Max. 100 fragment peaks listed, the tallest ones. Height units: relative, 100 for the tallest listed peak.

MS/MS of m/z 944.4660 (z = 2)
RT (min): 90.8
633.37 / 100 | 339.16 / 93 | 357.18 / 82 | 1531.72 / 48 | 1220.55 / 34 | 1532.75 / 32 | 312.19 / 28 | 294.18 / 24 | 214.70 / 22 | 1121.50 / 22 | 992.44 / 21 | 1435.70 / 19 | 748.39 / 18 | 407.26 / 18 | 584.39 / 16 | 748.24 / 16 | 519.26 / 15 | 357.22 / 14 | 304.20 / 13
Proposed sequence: EGK(+42.01)PTIVEEDDPELFK
Confidence in the match: fairly confident
Runners-up: nothing close
Monoisotopic mass: 1886.9149 Da; Backbone bonds with an ion: 8 of 15; Precursor neutral mass: 1886.917 Da
Interpreted peaks: 294.18: y2 | 407.26: y3 | 633.37: y5 | 748.39: y6 | 992.44: y8 | 1121.50: y9 | 1220.55: y10 | 357.18: b3 | 339.16: b3-H2O | 312.19: internal-PTI

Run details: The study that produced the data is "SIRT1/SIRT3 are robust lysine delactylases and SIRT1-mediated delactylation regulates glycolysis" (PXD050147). The sample comes from Homo sapiens. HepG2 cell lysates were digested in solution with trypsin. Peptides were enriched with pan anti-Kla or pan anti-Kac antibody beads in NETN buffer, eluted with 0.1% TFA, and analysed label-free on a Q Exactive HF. Experimental condition: strain: HepG2; material: cells; health: hepatoblastoma; genotype: wild type; extract: lysine acetylation peptide enrichment (pan anti-Kac). Digested with trypsin. Which instrument and fragmentation? Q Exactive HF and HCD.